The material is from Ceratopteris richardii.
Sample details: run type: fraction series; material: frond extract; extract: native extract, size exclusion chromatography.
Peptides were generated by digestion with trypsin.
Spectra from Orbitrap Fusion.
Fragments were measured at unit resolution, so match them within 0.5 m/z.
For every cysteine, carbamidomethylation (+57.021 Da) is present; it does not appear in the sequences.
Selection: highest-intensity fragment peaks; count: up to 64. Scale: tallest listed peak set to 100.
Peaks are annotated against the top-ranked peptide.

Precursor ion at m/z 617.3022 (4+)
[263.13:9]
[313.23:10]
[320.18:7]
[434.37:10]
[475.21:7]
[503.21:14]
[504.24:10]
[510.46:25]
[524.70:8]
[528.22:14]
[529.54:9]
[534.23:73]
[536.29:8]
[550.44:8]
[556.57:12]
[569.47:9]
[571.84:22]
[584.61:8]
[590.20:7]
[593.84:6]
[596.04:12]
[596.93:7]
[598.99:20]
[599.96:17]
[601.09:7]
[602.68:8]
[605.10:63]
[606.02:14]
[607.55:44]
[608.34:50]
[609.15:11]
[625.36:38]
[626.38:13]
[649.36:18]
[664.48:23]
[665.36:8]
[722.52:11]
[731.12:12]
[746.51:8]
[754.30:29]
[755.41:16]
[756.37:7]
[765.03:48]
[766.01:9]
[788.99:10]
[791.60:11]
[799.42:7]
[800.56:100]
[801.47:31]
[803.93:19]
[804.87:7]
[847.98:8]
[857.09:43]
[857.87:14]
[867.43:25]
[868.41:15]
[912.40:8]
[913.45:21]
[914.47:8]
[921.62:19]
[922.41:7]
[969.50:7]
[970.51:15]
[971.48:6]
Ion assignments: 800.56 b13 2+ | 534.23 b13 3+ | 765.03 b12 2+ | 857.09 b14 2+ | 625.36 y5 | 754.30 y6 | 867.43 y7 | 571.84 b14 3+ | 921.62 b15 2+ | 755.41 y6 isotope | 868.41 y7 isotope | 528.22 y4 | 626.38 y5 isotope | 791.60 b13-H2O 2+ | 434.37 y7 2+ | 313.23 y5 2+ | 569.47 b9 2+ | 847.98 b14-H2O 2+ | 912.40 b15-H2O 2+
ID: EFHLRPLPFEM(+15.99)DALEPYMSK, 90%
Modifications: oxidation on M11
Calculated mass: 2465.1759 Da
Share of listed intensity explained: 44%
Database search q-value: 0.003
From protein: superoxide dismutase (KP509_01G120000, A0A8T2VKH7)
Residues: 41-60
Species: Ceratopteris richardii
Measured neutral mass: 2465.180 Da
Stretches of unproven order: E1-F9, E10-D12, Y17-K20